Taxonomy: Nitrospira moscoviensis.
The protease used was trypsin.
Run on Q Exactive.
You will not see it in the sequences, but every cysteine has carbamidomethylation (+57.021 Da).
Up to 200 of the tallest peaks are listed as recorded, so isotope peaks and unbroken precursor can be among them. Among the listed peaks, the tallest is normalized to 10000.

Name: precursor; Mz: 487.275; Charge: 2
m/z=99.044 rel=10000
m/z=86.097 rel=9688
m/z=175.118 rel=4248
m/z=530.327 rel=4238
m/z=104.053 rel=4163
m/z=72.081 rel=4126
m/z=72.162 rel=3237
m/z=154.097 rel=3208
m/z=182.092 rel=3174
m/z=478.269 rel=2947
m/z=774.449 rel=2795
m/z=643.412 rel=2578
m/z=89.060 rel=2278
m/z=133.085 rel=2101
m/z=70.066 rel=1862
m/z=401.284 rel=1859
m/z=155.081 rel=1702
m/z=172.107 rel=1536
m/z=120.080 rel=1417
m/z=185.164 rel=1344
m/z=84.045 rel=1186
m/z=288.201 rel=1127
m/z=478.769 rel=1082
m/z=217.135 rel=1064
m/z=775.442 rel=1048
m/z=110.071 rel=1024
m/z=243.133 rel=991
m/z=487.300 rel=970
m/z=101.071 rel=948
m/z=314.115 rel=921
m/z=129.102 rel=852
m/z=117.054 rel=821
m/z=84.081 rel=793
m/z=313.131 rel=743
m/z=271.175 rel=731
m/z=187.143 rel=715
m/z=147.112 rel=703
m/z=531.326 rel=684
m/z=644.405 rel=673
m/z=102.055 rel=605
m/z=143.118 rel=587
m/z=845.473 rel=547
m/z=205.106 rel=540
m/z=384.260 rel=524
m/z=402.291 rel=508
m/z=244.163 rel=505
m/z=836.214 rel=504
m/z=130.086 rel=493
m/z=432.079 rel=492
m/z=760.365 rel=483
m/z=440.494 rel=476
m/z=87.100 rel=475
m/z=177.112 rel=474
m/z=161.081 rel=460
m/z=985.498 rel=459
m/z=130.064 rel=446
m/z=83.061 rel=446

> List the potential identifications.
#1 QAMLELIR [almost certain]

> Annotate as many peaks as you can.
84.045 Imm-E-18, 86.097 Imm-L/I, 87.100 Imm-L/I+i, 101.071 a1, 102.055 Imm-E, 104.053 Imm-M, 172.107 a2, 175.118 y1, 182.092 b2-18, 243.133 internal LE, 271.175 y2-17, 288.201 y2, 313.131 b3-18, 314.115 b3-17, 384.260 y3-17, 401.284 y3, 402.291 y3+i, 478.269 p-18(2+), 478.769 p-18(2+)+i, 530.327 y4, 531.326 y4+i, 643.412 y5, 774.449 y6